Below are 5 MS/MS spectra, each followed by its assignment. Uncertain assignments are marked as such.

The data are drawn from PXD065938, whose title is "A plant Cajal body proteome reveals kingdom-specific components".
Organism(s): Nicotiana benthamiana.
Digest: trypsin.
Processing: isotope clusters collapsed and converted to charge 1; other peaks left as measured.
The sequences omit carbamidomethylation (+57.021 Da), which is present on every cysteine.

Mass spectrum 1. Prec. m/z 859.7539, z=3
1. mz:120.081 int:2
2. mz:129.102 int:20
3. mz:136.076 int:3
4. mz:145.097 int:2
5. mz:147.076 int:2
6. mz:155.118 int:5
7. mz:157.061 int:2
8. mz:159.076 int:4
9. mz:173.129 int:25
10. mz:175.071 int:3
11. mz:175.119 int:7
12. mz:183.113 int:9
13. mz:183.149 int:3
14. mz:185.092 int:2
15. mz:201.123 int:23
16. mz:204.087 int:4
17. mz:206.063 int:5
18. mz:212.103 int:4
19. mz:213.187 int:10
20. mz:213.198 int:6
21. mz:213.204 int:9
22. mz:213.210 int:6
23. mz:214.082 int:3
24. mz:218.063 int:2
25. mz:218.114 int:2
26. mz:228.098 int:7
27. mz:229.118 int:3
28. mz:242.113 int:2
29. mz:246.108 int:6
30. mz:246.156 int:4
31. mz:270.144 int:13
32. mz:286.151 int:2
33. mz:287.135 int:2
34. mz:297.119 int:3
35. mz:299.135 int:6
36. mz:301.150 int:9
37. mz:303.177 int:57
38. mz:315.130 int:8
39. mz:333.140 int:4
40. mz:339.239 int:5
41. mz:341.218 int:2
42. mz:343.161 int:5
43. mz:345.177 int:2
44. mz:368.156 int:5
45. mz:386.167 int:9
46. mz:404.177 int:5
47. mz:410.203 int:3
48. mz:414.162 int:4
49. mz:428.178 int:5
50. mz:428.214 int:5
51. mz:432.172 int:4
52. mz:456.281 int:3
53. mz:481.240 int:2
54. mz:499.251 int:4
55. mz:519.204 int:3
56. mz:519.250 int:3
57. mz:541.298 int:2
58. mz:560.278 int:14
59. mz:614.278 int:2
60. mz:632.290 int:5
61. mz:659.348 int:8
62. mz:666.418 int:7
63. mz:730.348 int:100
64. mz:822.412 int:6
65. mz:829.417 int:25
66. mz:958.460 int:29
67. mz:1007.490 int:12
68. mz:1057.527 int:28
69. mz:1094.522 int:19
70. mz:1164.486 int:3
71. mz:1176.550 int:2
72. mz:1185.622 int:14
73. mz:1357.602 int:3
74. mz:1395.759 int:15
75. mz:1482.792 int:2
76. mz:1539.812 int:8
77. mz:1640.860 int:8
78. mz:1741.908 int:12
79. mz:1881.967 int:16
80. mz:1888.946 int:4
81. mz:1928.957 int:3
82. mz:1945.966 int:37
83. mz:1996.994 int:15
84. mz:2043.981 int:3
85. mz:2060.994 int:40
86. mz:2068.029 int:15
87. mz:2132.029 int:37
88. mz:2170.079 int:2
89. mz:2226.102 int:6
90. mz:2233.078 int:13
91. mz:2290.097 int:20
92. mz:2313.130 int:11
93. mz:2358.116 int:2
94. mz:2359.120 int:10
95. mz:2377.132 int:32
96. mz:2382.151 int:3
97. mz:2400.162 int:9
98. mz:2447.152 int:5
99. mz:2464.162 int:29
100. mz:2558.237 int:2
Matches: {"ISSGTADGM[Oxidation]TTGSPIKVEVPNTDQR": 0.75}
Precursor neutral mass: 2576.240 Da
Marked peaks: y1 at 175.119, y2 at 303.177, y4 at 519.250, y6 at 730.348, y7 at 829.417, y8 at 958.460, y9 at 1057.527, y10 at 1185.622, y12 at 1395.759, y13 at 1482.792, y14 at 1539.812, y15 at 1640.860, y16 at 1741.908, y17 at 1888.946, y18 at 1945.966, y19 at 2060.994, y20 at 2132.029, y21 at 2233.078, y22 at 2290.097, y23 at 2377.132, y24 at 2464.162, b2 at 201.123, b4 at 345.177, b7 at 632.290, y2-NH3 at 286.151, y18-CH4SO at 1881.967, y19-CH4SO at 1996.994, y19-NH3 at 2043.981, y20-CH4SO at 2068.029, y22-CH4SO at 2226.102, y23-CH4SO at 2313.130, y23-H2O at 2359.120, y24-CH4SO at 2400.162, y24-NH3 at 2447.152, b2-H2O at 183.113, b3-H2O at 270.144, b5-H2O at 428.214, b6-H2O at 499.251, b7-H2O at 614.278, b13-H2O at 1164.486, a2 at 173.129, int(SS-CO) at 147.076, int(SS-H2O) at 157.061, int(GT) at 159.076, int(SS) at 175.071, int(SP) at 185.092, int(PN) at 212.103, int(SGT-H2O) at 228.098, int(VE) at 229.118, int(GSP) at 242.113, int(SGT) at 246.108, int(SSGT) at 333.140, int(PIK) at 339.239, int(TGSP) at 343.161, int(PNTD) at 428.178, int(KVEV) at 456.281, int(PIKVEV) at 666.418

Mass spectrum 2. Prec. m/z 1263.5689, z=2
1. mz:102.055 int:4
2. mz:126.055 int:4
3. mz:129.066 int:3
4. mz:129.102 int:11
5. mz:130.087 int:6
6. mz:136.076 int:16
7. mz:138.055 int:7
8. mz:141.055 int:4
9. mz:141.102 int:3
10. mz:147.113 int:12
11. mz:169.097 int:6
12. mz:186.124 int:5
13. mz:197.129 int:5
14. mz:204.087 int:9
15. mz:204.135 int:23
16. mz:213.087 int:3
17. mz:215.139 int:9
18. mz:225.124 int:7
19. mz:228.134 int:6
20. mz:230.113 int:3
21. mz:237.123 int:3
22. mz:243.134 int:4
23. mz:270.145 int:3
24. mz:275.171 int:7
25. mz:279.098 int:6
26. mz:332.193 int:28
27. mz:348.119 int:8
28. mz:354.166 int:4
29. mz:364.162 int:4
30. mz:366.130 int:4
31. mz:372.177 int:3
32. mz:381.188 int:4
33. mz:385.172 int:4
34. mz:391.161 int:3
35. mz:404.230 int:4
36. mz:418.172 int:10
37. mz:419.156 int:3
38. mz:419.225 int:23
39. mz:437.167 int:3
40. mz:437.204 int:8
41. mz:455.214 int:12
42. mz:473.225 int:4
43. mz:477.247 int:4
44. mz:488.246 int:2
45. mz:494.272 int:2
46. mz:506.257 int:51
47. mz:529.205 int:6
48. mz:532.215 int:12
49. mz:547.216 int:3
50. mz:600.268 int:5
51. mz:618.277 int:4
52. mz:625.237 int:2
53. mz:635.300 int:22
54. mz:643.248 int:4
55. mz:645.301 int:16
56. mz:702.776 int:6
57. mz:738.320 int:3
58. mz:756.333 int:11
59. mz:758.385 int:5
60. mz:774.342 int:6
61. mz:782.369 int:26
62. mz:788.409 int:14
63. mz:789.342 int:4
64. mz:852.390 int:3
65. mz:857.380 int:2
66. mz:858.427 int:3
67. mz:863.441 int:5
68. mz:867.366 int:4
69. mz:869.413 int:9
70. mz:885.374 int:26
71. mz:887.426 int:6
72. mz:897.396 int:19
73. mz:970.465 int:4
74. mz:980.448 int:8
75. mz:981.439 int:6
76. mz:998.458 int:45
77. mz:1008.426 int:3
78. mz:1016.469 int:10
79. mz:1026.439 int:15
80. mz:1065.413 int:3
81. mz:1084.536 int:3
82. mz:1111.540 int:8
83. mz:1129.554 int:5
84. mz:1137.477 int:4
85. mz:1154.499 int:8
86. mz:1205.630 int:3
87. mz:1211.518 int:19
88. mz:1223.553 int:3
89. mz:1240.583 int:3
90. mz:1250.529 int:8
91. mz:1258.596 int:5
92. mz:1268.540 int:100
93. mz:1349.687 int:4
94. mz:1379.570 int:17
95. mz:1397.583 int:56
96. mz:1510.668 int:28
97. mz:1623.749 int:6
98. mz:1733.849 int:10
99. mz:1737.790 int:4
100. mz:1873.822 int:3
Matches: {"EIETYH[Oxidation]NLLEGGQEDFESSGAGK": 0.75}
Precursor neutral mass: 2525.123 Da
Marked peaks: y1 at 147.113, y2 at 204.135, y3 at 275.171, y4 at 332.193, y5 at 419.225, y6 at 506.257, y7 at 635.300, y8 at 782.369, y9 at 897.396, y10 at 1026.439, y11 at 1154.499, y12 at 1211.518, y13 at 1268.540, y14 at 1397.583, y15 at 1510.668, y16 at 1623.749, y17 at 1737.790, b2 at 243.134, b3 at 372.177, b4 at 473.225, b6 at 789.342, b8 at 1016.469, b9 at 1129.554, b10 at 1258.596, y1-H2O at 129.102, y1-NH3 at 130.087, y2-H2O at 186.124, y6-H2O at 488.246, y10-H2O at 1008.426, y11-NH3 at 1137.477, y13-H2O at 1250.529, y14-H2O at 1379.570, b2-H2O at 225.124, b3-H2O at 354.166, b4-H2O at 455.214, b5-H2O at 618.277, b7-H2O at 885.374, b8-H2O at 998.458, b9-H2O at 1111.540, b10-H2O at 1240.583, b16-H2O at 1873.822, a1 at 102.055, a2 at 215.139, int(GA) at 129.066, int(NL) at 228.134, int(H[Oxidation]NL) at 381.188, int(TYH[Oxidation]) at 418.172, int(H[Oxidation]NLL) at 494.272, int(TYH[Oxidation]N) at 532.215, int(ETYH[Oxidation]) at 547.216, imm. Y at 136.076

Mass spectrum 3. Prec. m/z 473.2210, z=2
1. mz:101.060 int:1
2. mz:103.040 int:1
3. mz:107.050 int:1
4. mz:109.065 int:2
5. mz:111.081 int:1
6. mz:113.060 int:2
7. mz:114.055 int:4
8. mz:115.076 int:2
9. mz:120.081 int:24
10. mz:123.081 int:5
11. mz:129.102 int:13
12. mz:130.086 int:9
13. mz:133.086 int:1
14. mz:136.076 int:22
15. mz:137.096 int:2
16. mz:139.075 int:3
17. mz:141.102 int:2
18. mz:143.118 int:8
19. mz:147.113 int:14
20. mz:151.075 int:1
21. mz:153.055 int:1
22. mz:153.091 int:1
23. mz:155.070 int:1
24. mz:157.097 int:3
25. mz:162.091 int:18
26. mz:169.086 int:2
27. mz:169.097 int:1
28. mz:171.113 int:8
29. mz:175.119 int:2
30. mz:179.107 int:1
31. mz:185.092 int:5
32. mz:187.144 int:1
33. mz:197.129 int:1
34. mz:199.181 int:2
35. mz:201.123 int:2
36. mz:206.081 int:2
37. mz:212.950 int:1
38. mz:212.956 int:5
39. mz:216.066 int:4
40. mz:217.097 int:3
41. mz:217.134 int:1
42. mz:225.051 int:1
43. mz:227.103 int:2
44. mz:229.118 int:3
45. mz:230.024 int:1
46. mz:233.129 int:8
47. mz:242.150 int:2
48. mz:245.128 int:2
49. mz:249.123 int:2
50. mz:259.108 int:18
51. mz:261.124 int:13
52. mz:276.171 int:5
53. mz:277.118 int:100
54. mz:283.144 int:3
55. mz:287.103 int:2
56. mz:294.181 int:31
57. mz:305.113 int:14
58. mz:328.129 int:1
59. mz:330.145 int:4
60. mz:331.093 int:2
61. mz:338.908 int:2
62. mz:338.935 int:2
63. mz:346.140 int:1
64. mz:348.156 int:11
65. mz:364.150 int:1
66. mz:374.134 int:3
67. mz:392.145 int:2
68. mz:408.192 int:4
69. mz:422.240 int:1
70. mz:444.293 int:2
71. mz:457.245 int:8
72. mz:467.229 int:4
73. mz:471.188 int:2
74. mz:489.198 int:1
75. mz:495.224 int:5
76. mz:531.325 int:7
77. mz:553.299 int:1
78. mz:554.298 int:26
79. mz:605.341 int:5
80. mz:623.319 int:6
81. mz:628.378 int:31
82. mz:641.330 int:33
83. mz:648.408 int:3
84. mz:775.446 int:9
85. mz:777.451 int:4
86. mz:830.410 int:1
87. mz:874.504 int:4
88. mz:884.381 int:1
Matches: {"[Delta:H(2)C(2)]-DYSPYFK": 0.65}
Precursor neutral mass: 944.427 Da
Marked peaks: y1 at 147.113, y2 at 294.181, y3 at 457.245, y4 at 554.298, y5 at 641.330, b2 at 305.113, b3 at 392.145, b4 at 489.198, y1-H2O at 129.102, y1-NH3 at 130.086, y2-H2O at 276.171, y5-H2O at 623.319, b2-H2O at 287.103, b3-H2O at 374.134, b4-H2O at 471.188, a1 at 114.055, a2 at 277.118, a3 at 364.150, int(SP-CO) at 157.097, int(SP) at 185.092, int(PY-CO) at 233.129, int(PY) at 261.124, int(YSP-H2O) at 330.145, int(YSP) at 348.156, int(PYF) at 408.192, int(SPYF) at 495.224, imm. F at 120.081, imm. Y at 136.076

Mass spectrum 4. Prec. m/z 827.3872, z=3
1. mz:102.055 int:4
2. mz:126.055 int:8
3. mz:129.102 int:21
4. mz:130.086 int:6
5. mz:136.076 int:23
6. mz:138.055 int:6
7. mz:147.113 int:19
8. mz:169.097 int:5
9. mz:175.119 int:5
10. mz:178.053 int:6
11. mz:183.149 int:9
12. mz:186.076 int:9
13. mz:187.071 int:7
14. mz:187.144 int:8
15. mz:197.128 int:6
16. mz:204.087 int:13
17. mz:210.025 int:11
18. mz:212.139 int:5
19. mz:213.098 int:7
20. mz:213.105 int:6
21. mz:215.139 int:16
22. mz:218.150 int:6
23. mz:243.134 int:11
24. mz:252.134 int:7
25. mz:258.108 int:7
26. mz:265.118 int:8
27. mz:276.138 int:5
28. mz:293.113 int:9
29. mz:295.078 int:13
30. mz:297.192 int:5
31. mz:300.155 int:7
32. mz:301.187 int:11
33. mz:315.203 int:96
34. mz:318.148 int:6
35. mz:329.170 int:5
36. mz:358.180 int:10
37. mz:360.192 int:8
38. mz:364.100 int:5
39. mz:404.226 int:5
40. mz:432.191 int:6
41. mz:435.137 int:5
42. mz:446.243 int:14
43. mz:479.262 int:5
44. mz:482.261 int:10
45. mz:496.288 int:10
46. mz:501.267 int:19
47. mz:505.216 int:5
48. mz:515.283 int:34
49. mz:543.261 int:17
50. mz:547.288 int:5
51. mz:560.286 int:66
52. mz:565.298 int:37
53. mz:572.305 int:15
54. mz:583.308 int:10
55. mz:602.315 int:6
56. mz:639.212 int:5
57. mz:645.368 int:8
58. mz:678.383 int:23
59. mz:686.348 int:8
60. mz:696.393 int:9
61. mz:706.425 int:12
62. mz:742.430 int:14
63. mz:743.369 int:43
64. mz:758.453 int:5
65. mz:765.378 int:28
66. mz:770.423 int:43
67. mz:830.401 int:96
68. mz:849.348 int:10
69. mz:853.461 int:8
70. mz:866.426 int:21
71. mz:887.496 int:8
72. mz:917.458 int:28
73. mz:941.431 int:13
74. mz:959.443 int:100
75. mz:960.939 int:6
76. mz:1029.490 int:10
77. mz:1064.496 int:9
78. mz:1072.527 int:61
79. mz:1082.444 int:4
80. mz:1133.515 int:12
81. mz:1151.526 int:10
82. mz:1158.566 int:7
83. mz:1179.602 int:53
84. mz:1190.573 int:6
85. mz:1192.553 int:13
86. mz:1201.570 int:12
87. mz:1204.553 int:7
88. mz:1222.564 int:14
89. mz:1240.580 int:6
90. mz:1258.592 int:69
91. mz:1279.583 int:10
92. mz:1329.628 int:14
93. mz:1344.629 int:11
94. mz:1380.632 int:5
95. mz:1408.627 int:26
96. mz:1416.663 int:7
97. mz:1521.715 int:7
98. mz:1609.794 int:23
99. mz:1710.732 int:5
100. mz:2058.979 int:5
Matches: {"KM[Oxidation]GINPIM[Dioxidation]MSAGELESGNAGEPAK": 0.50, "KM[Oxidation]GINPIMM[Dioxidation]SAGELESGNAGEPAK": 0.40}
Positional isomers that this scan does not fully resolve.
Precursor neutral mass: 2479.140 Da
Marked peaks (first sequence): y1 at 147.113, y2 at 218.150, y3 at 315.203, y5 at 501.267, y6 at 572.305, y7 at 686.348, y8 at 743.369, y9 at 830.401, y10 at 959.443, y11 at 1072.527, y12 at 1201.570, y13 at 1258.592, y14 at 1329.628, y15 at 1416.663, y17 at 1710.732, y19(2+) at 960.939, b2 at 276.138, b4 at 446.243, b5 at 560.286, b6(2+) at 329.170, b7 at 770.423, b9 at 1064.496, b10 at 1151.526, b11 at 1222.564, b12 at 1279.583, b13 at 1408.627, b14 at 1521.715, y1-H2O at 129.102, y1-NH3 at 130.086, y3-H2O at 297.192, y10-H2O at 941.431, y13-H2O at 1240.580, b2-CH4SO at 212.139, b5-CH4SO at 496.288, b5-NH3 at 543.261, b7-CH4SO at 706.425, b10-H2O at 1133.515, b11-CH4SO at 1158.566, b11-H2O at 1204.553, b13-CH4SO at 1344.629, a7 at 742.430, a13 at 1380.632, int(PA) at 169.097, int(GE) at 187.071, int(EL-CO) at 215.139, int(EL) at 243.134, int(AGE) at 258.108, int(M[Dioxidation]M) at 295.078, int(GEL) at 300.155, int(M[Oxidation]GI) at 318.148, int(M[Oxidation]GIN) at 432.191, int(PIM[Dioxidation]M) at 505.216, imm. E at 102.055

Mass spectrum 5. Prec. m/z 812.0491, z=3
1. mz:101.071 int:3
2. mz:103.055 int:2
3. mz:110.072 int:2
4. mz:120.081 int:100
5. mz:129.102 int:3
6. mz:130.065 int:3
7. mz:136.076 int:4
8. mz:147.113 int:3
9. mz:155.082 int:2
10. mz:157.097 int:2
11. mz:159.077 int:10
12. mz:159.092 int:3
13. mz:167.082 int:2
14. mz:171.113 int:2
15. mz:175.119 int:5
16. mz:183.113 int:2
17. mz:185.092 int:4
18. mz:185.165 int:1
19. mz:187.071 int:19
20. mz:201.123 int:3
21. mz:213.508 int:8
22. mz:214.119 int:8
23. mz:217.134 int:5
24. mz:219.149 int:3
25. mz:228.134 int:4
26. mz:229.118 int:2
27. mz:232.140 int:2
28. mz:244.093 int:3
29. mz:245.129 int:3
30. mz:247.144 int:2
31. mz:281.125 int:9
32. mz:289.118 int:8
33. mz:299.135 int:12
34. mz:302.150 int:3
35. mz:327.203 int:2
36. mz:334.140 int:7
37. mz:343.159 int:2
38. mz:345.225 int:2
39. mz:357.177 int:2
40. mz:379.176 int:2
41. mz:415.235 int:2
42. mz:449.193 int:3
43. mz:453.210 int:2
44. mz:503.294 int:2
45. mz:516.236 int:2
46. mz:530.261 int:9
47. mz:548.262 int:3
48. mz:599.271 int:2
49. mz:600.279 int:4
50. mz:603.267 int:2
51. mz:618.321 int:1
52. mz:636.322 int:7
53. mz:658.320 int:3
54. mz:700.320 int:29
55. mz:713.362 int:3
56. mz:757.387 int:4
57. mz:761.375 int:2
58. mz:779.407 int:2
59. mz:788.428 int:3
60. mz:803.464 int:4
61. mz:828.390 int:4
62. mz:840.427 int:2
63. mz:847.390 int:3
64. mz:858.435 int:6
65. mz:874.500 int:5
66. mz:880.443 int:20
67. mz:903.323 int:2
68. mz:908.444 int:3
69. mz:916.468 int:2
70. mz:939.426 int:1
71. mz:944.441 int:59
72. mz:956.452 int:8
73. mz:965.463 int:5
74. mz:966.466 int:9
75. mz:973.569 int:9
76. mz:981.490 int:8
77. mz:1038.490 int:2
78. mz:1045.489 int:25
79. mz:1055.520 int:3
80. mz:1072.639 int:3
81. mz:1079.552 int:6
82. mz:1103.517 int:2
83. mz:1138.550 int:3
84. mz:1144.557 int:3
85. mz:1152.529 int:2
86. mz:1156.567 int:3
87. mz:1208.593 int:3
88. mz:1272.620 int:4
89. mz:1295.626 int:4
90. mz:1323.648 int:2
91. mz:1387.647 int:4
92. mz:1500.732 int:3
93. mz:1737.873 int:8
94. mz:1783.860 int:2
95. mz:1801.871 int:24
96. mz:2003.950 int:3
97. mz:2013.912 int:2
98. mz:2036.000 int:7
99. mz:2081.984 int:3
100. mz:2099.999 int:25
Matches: {"DAFPSNPGFLDQVTPFPSHM[Oxidation]GR isolated at M+1": 0.99}
Cleavages seen: 16 of 21; Precursor neutral mass: 2433.125 Da (M+1 peak)
Marked peaks: y1 at 175.119, y2 at 232.140, y3 at 379.176, y4 at 516.236, y5 at 603.267, y6 at 700.320, y7 at 847.390, y8 at 944.441, y9 at 1045.489, y10 at 1144.557, y11 at 1272.620, y12 at 1387.647, y13 at 1500.732, y16 at 1801.871, y19 at 2099.999, b2 at 187.071, b3 at 334.140, y6-CH4SO at 636.322, y8-CH4SO at 880.443, y9-CH4SO at 981.490, y12-CH4SO at 1323.648, y16-CH4SO at 1737.873, y16-H2O at 1783.860, y19-CH4SO at 2036.000, y19-H2O at 2081.984, a2 at 159.077, int(PG) at 155.082, int(PS-CO) at 157.097, int(PS-H2O) at 167.082, int(VT-H2O) at 183.113, int(PS) at 185.092, int(VT) at 201.123, int(FP-CO) at 217.134, int(QV) at 228.134, int(LD) at 229.118, int(DQ) at 244.093, int(FP) at 245.129, int(PSN-H2O) at 281.125, int(PSN) at 299.135, int(PGF) at 302.150, int(DQV) at 343.159, int(LDQ) at 357.177, int(PGFL) at 415.235, int(PSNPG) at 453.210, int(PGFLD) at 530.261, int(PSNPGF) at 600.279, int(PGFLDQ) at 658.320, imm. Q at 101.071, imm. H at 110.072, imm. F at 120.081